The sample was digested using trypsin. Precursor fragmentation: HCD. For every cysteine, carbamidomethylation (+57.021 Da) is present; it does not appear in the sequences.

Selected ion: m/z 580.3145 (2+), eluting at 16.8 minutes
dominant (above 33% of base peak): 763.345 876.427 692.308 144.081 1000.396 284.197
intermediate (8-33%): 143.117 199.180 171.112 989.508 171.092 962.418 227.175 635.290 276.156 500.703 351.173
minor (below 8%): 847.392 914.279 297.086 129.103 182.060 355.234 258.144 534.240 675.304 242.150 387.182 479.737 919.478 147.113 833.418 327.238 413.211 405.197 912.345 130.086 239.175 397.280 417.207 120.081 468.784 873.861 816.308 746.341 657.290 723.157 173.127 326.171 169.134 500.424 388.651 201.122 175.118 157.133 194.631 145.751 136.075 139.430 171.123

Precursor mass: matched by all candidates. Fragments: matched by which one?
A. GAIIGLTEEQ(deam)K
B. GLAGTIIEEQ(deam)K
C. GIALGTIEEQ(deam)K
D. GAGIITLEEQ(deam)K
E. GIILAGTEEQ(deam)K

E, sequence GIILAGTEEQ(deam)K.

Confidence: firm, 99%
Peak annotations:
- y1-H2O, 129.103
- y1-NH3, 130.086
- a2, 143.117
- y1, 147.113
- b2, 171.112
- internal-II-CO, 199.180
- internal-II, 227.175
- internal-LAG, 242.150
- y2-H2O, 258.144
- y2, 276.156
- b3, 284.197
- internal-ILAG, 355.234
- y3-H2O, 387.182
- b4, 397.280
- y3, 405.197
- y4, 534.240
- y5, 635.290
- y6, 692.308
- y7, 763.345
- y8, 876.427
- y9, 989.508